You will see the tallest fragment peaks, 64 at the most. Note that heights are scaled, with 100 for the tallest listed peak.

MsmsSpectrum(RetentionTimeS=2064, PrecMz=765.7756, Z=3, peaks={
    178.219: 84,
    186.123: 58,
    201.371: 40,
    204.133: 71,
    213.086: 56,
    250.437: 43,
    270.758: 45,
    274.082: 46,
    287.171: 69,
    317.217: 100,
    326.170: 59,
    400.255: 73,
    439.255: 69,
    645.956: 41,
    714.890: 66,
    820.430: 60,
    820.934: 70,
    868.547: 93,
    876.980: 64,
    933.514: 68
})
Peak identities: 204.133: y2 +GK | 317.217: y3 +L | 868.547: y8 | 287.171: b3 +TGK | 400.255: b4 +L | 820.430: b15(2+) | 933.514: b17(2+) +IL | 186.123: y2-18 | 213.086: int PD | 326.170: int PDI | 439.255: int PDIL | 820.934: b15(2+) 13C
Suggested sequence: TGKLLAVHHENVQPDILILGK (good, 90%)
Modified residues: none
Monoisotopic mass: 2294.3111 Da
Explained intensity: 66%
Bond coverage: 7 of 20
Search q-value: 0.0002
Protein: ornithine aminotransferase (Fjoh_4657, A5FAX1)
Protein positions: 245-265

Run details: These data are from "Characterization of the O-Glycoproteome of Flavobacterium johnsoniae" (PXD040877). Sample source (organism): Flavobacterium johnsoniae UW101. Sample conditions: strain: UW101; extract: SDS-PAGE gel bands, trypsin digest. Digested with trypsin. Instrument: Orbitrap Fusion Lumos.